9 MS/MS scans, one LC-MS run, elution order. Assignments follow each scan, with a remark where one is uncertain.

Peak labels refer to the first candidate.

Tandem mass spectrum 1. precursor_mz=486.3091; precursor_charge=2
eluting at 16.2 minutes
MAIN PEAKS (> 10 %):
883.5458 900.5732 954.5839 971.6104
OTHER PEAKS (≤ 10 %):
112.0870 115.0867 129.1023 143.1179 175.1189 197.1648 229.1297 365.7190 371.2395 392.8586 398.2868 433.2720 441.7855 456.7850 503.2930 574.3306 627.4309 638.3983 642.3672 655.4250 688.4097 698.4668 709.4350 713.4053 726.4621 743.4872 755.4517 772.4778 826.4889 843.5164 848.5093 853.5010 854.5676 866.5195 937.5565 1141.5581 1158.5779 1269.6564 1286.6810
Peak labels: 971.61 precursor+, 726.46 b7+, 574.33 y6+, 713.41 y7-NH3+, 826.49 y8-NH3+, 698.47 a7+, 627.43 a6+, 441.79 b8++, 433.27 b8-NH3++, 843.52 y8+, 229.13 y2-NH3+, 112.09 immonium R-NH3, 365.72 y7++, 709.44 b7-NH3+, 655.43 b6+, 638.40 b6-NH3+, 398.29 b3+
Best hit: KIRGSLARA
Chance of being right: 90%
Precursor mass error: +0.1 ppm; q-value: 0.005

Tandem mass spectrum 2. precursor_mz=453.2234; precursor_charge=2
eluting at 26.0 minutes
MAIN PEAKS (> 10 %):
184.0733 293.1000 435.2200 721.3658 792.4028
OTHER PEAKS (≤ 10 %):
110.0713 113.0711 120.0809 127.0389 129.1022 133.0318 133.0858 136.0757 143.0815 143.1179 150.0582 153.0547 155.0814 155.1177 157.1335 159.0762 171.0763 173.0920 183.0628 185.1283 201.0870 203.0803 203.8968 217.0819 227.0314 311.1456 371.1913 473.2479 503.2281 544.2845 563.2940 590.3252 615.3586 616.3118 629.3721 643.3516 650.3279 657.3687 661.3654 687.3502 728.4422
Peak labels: none
Best hit: no confident match

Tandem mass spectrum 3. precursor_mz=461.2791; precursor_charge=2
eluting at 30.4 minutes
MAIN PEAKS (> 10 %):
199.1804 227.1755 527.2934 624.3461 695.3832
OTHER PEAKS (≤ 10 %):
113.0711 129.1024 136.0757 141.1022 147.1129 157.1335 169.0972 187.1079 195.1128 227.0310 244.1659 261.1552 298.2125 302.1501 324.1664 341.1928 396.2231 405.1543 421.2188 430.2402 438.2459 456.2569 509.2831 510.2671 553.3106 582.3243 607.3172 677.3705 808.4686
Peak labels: 624.35 y6+, 527.29 y5+, 695.38 y7+, 199.18 a2+, 227.18 b2+, 438.25 internal PPSR, 607.32 y6-NH3+, 169.10 y2-H2O+, 341.19 internal PSR, 808.47 y8+, 509.28 y5-H2O+, 430.24 y4+, 396.22 y8-NH3++, 510.27 y5-NH3+, 298.21 b3+, 187.11 y2+, 195.11 internal PP, 677.37 y7-H2O+
Best hit: LLAPPSRPA
Chance of being right: 98%
Precursor mass error: -0.8 ppm; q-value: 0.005

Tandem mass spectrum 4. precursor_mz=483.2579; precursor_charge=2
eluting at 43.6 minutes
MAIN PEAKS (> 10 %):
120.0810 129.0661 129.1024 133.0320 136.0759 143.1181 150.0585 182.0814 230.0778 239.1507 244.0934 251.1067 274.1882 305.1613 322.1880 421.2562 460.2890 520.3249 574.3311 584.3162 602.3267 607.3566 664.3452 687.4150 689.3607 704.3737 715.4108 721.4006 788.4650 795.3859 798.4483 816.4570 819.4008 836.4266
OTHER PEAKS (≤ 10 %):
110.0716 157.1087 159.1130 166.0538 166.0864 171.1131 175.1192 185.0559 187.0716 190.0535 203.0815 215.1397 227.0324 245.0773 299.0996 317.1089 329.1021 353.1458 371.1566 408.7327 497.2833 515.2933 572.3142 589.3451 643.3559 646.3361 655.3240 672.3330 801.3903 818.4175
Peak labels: 687.42 a7+, 602.33 b6+, 150.06 y1+, 574.33 a6+, 788.47 a8+, 584.32 b6-H2O+, 715.41 b7+, 251.11 y2+, 816.46 b8+, 798.45 b8-H2O+, 515.29 b5+, 497.28 b5-H2O+, 408.73 b8++
Best hit: RLSASSLTM
Chance of being right: 80%
Other candidates: something else (20%)

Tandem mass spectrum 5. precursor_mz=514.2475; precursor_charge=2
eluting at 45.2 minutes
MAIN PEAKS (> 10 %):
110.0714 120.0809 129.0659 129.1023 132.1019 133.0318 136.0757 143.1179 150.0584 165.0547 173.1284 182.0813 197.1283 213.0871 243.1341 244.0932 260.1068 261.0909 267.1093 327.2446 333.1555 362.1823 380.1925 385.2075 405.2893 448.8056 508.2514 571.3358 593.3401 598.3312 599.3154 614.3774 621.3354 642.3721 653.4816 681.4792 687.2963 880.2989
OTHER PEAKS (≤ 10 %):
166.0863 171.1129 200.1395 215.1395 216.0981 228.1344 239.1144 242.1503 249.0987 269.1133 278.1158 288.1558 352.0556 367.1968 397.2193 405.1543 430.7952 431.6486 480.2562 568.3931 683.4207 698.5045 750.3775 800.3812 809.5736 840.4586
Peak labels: 508.25 b4+, 150.06 y1+, 110.07 immonium H, 267.11 b2+, 261.09 y2-NH3+, 260.11 y2-H2O+, 621.34 b5+, 380.19 b3+, 362.18 b3-H2O+, 593.34 a5+, 239.11 a2+, 480.26 a4+, 249.10 b2-H2O+, 750.38 b6+, 278.12 y2+
Best hit: HELQLEQM
Chance of being right: 95%
Precursor mass error: +0.0 ppm; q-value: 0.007

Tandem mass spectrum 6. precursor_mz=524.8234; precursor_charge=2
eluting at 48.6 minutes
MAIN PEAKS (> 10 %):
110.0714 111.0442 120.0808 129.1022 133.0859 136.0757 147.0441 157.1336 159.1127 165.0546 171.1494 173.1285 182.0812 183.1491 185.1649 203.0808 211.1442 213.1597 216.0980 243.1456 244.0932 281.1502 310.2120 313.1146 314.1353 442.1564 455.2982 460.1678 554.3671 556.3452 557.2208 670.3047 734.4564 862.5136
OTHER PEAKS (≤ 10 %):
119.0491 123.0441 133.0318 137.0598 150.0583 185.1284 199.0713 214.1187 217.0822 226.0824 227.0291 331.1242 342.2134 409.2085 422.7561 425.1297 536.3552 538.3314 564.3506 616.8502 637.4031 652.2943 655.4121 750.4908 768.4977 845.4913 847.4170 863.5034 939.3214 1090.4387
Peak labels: 182.08 y1+, 136.08 immonium Y, 185.16 a2+, 281.15 y2+, 554.37 b5+, 455.30 b4+, 213.16 b2+, 536.36 b5-H2O+, 342.21 internal NKV, 768.50 b7+, 750.49 b7-H2O+
Best hit: VLNKVITVY
Chance of being right: 90%
Precursor mass error: -0.6 ppm; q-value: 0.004

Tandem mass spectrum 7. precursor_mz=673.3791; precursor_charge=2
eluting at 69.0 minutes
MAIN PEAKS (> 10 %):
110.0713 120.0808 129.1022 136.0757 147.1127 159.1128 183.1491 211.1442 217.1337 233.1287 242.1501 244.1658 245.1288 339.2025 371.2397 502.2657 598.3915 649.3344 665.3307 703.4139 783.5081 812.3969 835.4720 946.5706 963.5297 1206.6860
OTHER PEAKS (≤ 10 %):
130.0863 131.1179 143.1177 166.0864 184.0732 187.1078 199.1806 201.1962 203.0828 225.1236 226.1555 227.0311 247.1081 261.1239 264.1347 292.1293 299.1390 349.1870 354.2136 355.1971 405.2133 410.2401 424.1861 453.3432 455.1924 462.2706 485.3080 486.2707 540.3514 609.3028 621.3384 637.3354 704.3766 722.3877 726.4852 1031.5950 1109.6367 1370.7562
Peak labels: none
Best hit: no peptide assigned

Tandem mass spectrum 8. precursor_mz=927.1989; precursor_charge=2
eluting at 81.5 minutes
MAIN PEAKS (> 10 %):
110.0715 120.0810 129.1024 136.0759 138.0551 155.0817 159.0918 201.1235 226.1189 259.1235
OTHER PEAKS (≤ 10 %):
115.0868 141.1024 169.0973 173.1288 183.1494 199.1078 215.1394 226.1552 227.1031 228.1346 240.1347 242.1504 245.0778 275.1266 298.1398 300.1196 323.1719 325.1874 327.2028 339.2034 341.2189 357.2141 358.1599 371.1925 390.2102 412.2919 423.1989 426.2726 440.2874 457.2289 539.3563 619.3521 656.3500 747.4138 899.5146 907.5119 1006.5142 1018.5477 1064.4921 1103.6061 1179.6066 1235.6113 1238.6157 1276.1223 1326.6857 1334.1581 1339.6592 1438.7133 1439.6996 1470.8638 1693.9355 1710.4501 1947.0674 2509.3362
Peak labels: none
Best hit: unidentified

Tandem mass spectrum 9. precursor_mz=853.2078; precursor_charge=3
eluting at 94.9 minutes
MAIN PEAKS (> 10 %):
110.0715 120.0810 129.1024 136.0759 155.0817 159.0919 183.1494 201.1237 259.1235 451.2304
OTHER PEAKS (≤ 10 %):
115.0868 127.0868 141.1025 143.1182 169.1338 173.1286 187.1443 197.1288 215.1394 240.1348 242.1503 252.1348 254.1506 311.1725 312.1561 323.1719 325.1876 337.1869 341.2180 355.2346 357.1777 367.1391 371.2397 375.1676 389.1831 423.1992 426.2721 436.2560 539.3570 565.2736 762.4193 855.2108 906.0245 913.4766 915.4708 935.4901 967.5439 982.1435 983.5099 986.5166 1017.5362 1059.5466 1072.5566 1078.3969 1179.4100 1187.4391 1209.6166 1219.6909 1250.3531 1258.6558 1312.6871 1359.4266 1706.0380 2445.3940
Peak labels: none
Best hit: no reliable match

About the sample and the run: This sample is of Homo sapiens origin. The sample: material: lung tumor tissue; clinical group: non-small cell lung carcinoma; extract: MHC class I immunoprecipitation (W6/32), eluted peptides. The samples were not digested with a protease. The mass spectrometer used for acquisition was orbitrap.